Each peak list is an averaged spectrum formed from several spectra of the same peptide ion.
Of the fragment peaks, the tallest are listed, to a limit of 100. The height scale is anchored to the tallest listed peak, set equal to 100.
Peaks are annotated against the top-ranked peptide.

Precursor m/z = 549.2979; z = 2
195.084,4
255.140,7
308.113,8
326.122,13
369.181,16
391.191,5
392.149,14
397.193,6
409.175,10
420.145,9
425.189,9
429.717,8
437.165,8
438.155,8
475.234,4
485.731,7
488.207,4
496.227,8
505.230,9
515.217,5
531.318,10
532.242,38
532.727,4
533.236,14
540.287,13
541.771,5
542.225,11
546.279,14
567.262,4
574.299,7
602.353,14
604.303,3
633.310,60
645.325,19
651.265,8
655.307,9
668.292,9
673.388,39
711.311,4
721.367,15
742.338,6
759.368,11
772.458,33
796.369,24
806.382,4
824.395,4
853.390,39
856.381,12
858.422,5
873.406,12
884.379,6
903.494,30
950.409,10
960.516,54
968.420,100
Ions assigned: 531.32 (y5+) | 602.35 (y6+) | 673.39 (y7+) | 772.46 (y8+) | 903.49 (y9+) | 960.52 (y10+) | 195.08 (b2+) | 326.12 (b3+) | 425.19 (b4+) | 496.23 (b5+) | 567.26 (b6+) | 711.31 (b8+) | 824.40 (b9+) | 308.11 (b3-H2O+) | 806.38 (b9-H2O+) | 397.19 (a4+) | 540.29 (parent-H2O++)
ID: HGMVAAGSLVR
Estimated confidence: 99%
Lower-ranked matches: nothing close
Elemental formula: C46H80N16O13S
Monoisotopic mass: 1096.5811 Da
Residues the ladder does not order: G7-S8, V10-R11

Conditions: This sample is of Zea mays origin. The peptide ions were fragmented by CID.